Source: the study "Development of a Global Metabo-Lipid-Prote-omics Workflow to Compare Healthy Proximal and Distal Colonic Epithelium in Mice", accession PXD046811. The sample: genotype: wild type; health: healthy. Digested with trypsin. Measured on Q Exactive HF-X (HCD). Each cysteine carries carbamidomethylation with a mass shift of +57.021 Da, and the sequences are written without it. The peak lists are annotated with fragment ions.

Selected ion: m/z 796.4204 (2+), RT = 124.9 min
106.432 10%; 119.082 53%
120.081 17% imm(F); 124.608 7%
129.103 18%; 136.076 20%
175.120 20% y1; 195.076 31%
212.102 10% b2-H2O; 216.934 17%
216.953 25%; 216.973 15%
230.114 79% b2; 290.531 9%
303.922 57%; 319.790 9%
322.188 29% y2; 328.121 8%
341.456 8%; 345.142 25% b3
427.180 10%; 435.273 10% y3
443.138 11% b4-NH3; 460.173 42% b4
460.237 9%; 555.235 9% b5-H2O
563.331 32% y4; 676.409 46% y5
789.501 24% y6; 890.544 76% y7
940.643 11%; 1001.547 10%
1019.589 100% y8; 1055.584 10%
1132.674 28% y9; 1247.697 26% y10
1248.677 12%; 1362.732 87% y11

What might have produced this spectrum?
- TQDDIETILQLFR - 0.99

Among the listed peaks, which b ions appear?
b2, b3 and b4.